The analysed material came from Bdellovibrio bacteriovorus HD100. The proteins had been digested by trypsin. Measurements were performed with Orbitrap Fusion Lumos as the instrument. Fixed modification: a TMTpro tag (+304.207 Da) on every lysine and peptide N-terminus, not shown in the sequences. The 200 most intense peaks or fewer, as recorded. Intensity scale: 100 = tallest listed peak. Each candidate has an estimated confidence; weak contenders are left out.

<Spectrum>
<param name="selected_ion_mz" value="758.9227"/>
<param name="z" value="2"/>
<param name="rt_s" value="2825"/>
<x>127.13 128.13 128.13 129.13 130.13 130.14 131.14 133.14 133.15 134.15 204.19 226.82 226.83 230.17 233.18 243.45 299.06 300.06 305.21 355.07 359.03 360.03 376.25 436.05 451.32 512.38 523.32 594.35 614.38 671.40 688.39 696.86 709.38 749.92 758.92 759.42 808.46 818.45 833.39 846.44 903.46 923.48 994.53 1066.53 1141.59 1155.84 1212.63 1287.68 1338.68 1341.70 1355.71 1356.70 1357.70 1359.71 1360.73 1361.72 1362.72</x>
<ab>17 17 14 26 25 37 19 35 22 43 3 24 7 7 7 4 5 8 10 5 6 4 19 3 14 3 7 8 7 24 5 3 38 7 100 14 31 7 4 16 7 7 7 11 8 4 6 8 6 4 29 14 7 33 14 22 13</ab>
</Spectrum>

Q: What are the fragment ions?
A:
| m/z | ion |
|---|---|
| 127.13 | reporter ion |
| 128.13 | reporter ion |
| 128.13 | reporter ion |
| 129.13 | reporter ion |
| 130.13 | reporter ion |
| 130.14 | reporter ion |
| 131.14 | reporter ion |
| 133.14 | reporter ion |
| 133.15 | reporter ion |
| 134.15 | reporter ion |
| 305.21 | intact tag |
| 376.25 | b_1 |
| 451.32 | y_1 |
| 523.32 | b_2 |
| 594.35 | b_3 |
| 614.38 | y_2 |
| 671.40 | y_3 |
| 709.38 | b_4 |
| 749.92 | precursor-H2O²⁺ |
| 758.92 | precursor²⁺ |
| 759.42 | precursor²⁺ iso1 |
| 808.46 | y_4 |
| 818.45 | a_5 |
| 846.44 | b_5 |
| 903.46 | b_6 |
| 923.48 | y_5 |
| 994.53 | y_6 |
| 1066.53 | b_7 |
| 1141.59 | y_7 |

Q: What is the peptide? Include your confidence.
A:
#1 AFADHGYK | very high

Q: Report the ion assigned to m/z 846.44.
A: The peak at m/z 846.44 belongs to b_5, i.e. the first 5 residues (AFADH), charge 1+.

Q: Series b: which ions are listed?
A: b1, b2, b3, b4, b5, b6 and b7.